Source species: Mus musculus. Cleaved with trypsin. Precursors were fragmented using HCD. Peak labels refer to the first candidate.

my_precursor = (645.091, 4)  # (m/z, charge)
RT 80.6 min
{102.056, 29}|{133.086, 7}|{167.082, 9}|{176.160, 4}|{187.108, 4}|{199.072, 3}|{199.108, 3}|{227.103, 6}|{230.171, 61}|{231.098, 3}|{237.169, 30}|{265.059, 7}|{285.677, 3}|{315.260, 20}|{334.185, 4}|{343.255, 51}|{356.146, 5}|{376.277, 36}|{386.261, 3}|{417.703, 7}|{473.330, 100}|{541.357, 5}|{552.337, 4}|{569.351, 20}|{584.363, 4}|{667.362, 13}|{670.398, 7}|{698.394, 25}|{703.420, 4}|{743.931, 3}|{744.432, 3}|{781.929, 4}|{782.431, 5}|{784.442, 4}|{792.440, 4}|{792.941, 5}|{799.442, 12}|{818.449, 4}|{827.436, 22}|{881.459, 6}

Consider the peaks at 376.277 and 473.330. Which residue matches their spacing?
The difference is 97.053, which corresponds to proline (P), residue mass 97.053.

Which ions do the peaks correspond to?
376.277 [y(1)] | 473.330 [y(2)] | 237.169 [y(2)(2+)] | 703.420 [y(4)] | 818.449 [y(5)] | 743.931 [y(9)(2+)] | 343.255 [b(1)] | 569.351 [b(3)] | 698.394 [b(4)] | 827.436 [b(5)] | 584.363 [y(3)-H2O] | 781.929 [b(10)-H3PO4(2+)] | 315.260 [a(1)] | 541.357 [a(3)] | 670.398 [a(4)] | 799.442 [a(5)] | 199.108 [int PE-CO] | 227.103 [int PE] | 231.098 [int TE] | 265.059 [int PS[Phospho]] | 356.146 [int PEE] | 784.442 [int PK[TMT6plex]DVD] | 102.056 [Imm-E] | 230.171 [cleaved tag] | 744.432 [y(9)(2+)+i] | 782.431 [b(10)-H3PO4(2+)+i]

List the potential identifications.
[TMT6plex]-LPEEEPS[Phospho]PK[TMT6plex]DVDTEPK[TMT6plex]
P(correct): 0.99
Alternative assignments: none

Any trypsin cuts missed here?
1, after K9.

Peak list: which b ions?
b1, b3, b4 and b5.

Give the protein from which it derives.
Formin-2 (Fmn2, Q9JL04), residues 608 to 623.